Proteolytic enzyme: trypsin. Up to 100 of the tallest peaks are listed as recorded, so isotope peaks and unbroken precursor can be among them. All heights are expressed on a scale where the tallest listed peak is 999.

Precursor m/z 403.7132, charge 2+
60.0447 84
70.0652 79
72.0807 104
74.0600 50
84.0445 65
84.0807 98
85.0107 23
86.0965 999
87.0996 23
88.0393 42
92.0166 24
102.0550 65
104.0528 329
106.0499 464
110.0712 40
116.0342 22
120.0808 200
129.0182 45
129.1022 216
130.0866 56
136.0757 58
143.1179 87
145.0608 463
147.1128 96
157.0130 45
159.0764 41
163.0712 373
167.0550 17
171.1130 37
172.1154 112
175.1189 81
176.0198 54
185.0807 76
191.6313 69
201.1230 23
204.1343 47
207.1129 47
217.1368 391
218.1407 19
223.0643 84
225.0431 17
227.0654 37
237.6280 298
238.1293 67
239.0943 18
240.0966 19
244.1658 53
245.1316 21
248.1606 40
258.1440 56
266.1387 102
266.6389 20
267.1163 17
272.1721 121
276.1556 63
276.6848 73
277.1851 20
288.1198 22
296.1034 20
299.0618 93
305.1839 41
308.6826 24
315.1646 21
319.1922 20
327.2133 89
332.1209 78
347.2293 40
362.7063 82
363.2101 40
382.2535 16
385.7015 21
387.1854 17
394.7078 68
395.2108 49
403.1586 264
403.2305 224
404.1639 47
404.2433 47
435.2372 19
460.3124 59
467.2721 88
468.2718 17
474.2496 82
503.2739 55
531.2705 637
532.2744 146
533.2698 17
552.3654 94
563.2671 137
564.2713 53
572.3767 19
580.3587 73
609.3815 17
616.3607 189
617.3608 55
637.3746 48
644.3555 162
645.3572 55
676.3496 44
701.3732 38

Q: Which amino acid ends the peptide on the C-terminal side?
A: Serine (S)

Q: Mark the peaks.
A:
  106.05 y1
  163.07 y2
  276.16 y3
  327.21 b3
  474.25 b4
  237.63 b4^2
  531.27 b5
  266.14 b5^2
  644.36 b6
  701.37 b7
  88.04 y1-H2O
  145.06 y2-H2O
  258.14 y3-H2O
  315.16 y4-H2O
  467.27 b5-CH4SO
  580.36 b6-CH4SO
  637.37 b7-CH4SO
  503.27 a5
  616.36 a6
  394.71 precursor-H2O^2
  143.12 VA-CO internal
  171.11 VA internal
  60.04 immonium S
  72.08 immonium V
  86.10 immonium L/I
  104.05 immonium M
  87.10 immonium L/I iso1
  238.13 b4^2 iso1
  266.64 b5^2 iso1
  395.21 precursor-H2O^2 iso1
  468.27 b5-CH4SO iso1
  532.27 b5 iso1
  617.36 a6 iso1
  645.36 b6 iso1

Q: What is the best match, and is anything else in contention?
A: {"RVAM(ox)GLGS": 0.95}

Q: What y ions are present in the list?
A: y1, y2 and y3.

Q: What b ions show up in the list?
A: b3, b4, b5, b6 and b7.

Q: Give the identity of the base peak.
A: mz=86.0965; ion=immonium L/I; description=the immonium ion of leucine or isoleucine

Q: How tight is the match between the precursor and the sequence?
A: We calculate m/z 403.7131, so the error is +0.3 ppm.